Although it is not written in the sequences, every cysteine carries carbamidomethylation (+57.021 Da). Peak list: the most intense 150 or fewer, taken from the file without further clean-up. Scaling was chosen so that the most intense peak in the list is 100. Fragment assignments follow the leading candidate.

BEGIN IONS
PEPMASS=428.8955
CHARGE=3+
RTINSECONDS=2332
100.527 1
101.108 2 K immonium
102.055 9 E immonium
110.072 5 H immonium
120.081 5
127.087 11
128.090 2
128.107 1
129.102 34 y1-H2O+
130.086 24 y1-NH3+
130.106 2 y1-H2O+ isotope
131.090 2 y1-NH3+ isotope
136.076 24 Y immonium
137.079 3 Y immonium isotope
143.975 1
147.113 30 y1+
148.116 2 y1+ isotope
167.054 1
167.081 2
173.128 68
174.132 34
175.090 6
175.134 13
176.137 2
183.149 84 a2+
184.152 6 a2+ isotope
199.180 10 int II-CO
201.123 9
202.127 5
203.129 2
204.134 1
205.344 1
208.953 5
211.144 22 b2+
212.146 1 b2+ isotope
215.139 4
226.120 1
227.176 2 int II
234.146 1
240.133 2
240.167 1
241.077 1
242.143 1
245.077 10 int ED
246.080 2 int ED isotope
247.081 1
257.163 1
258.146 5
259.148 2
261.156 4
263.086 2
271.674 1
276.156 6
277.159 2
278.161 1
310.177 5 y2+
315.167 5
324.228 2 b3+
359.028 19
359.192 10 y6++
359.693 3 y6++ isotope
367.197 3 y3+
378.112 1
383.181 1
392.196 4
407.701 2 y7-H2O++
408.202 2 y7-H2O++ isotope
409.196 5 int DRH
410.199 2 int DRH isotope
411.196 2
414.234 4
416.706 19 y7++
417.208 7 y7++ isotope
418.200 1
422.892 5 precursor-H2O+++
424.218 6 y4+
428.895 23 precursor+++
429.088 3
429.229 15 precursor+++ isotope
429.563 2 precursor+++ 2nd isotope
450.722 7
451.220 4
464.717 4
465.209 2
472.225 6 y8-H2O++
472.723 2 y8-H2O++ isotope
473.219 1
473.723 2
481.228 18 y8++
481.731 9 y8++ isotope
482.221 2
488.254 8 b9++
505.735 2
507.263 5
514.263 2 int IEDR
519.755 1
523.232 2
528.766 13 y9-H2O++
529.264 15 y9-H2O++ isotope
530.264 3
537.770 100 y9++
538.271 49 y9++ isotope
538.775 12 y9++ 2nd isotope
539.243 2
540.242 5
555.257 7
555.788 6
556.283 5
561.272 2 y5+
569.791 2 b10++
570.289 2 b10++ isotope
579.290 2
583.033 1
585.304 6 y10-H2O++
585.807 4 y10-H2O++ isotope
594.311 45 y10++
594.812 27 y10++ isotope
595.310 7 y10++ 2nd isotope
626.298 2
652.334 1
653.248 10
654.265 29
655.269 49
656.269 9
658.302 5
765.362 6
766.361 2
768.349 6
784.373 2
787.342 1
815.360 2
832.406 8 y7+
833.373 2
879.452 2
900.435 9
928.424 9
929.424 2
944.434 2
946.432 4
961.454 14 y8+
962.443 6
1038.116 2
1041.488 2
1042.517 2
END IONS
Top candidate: PIIEDRHGGYK (confidence 0.99)
Chemical formula: C57H89N17O17
Share of listed intensity explained: 60%
Bonds covered: 10 of 10
Taxon: Homo sapiens
Neutral mass: 1283.665 Da
Stretches of unproven order: none

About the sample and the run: Sampled organism(s): Homo sapiens. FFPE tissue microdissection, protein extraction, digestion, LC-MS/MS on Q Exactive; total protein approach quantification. The sample: material: colorectal tissue, microdissected cells (FFPE); clinical group: adenoma. The peptide ions were fragmented by HCD.